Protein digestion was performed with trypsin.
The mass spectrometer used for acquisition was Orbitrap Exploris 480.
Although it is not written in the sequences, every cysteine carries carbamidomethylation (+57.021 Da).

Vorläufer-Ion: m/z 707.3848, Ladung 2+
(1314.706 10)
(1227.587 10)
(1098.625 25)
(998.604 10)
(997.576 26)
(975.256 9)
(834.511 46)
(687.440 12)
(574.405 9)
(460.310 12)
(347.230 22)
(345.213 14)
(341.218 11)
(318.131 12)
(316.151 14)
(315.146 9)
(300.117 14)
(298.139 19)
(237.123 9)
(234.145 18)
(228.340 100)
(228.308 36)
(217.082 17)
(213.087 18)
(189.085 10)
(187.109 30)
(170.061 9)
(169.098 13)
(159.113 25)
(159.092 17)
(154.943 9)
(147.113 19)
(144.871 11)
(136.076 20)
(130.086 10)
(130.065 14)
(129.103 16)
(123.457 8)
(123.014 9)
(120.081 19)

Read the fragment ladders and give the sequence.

For precursor m/z 707.3848 and charge 2+: neutral mass 1412.755 Da.

y series, C-terminal residue first, counted from water plus a proton (19.018):
y1 147.113: +128.095 = K
y2 234.145: +87.032 = S
y3 347.230: +113.085 = L/I
y4 460.310: +113.080 = L/I
y6 687.440: +227.130 = a gap (could be A + R, or L/I + N, or Q + V, in either order)
y7 834.511: +147.071 = F
y8 997.576: +163.065 = Y
y9 1098.625: +101.049 = T
y11 1314.706: +216.081 = a gap (could be D + T, or E + S, in either order)
Difference between MH+ and the last y ion: 99.06 = V

b series, reading in from the N-terminus, initial value a proton (1.007):
b2 187.109: +186.102 = a gap (could be S + V, in either order)
b3 316.151: +129.042 = E

Across the two ladders, b 187.109 to the complement of y 1314.706: 87.05 = S

Combined: VSETYF(227.130 Da)LLSK. These steps give only the mass of each gap. Each L may be isoleucine.

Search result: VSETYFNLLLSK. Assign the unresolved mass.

NL accounts for the 227.130 gap (calc. 227.127).
Total: 1412.755 Da calculated, 1412.755 Da from the precursor.

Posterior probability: 0.99
Peak assignments: 120.08 imm F | 129.10 y_1-H2O | 130.09 y_1-NH3 | 136.08 imm Y | 147.11 y_1 | 159.11 a_2 | 169.10 b_2-H2O | 187.11 b_2 | 217.08 internal-SE | 234.15 y_2 | 298.14 b_3-H2O | 316.15 b_3 | 318.13 internal-SET | 341.22 internal-NLL | 347.23 y_3 | 460.31 y_4 | 687.44 y_6 | 834.51 y_7 | 997.58 y_8 | 1098.63 y_9 | 1314.71 y_11